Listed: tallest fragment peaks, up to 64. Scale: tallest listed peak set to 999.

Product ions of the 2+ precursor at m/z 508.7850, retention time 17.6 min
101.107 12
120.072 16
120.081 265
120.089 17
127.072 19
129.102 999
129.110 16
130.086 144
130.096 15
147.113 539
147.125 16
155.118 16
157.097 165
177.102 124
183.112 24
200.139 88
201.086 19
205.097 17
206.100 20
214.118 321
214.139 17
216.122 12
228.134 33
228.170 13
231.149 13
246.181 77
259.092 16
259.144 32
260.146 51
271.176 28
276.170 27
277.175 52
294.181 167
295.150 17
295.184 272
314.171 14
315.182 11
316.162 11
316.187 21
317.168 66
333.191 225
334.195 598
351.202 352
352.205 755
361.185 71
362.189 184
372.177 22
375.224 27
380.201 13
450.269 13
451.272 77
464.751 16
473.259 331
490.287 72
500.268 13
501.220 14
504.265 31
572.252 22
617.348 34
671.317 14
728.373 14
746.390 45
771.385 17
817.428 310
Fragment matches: 147.113 = y1, 246.181 = y2, 375.224 = y3, 504.265 = y4, 617.348 = y5, 746.390 = y6, 817.428 = y7, 200.139 = b2, 271.176 = b3, 771.385 = b7, 129.102 = y1-H2O, 130.086 = y1-NH3, 228.170 = y2-H2O, 728.373 = y6-H2O, 464.751 = y8-NH3(2+), 183.112 = b2-NH3, 500.268 = prec-NH3(2+), 314.171 = int. AEI, 372.177 = int. EIE, 501.220 = int. EIEE, 101.107 = K immonium
Candidates, best first:
  AKAEIEEVK 99%
Modifications: none | Molecular formula: C44H77N11O16 | Calculated monoisotopic mass: 1015.5550 Da | Mass error: +0.5 ppm | Bond coverage: 7 of 8 | Observed mass: 1015.555 Da

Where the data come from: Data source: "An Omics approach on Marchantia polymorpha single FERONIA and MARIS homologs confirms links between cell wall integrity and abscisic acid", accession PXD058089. This sample is of Marchantia polymorpha origin. The sample: run type: fraction series; material: thallus with rhizoids; pooled conditions: Tak-1, Tak-2, Mpfer-1, Mpmri-1; extract: strong cation exchange fractionation; fraction: SCX fraction 6. Proteins were subjected to digestion with trypsin. Instrument = Q Exactive Plus; fragmentation = HCD.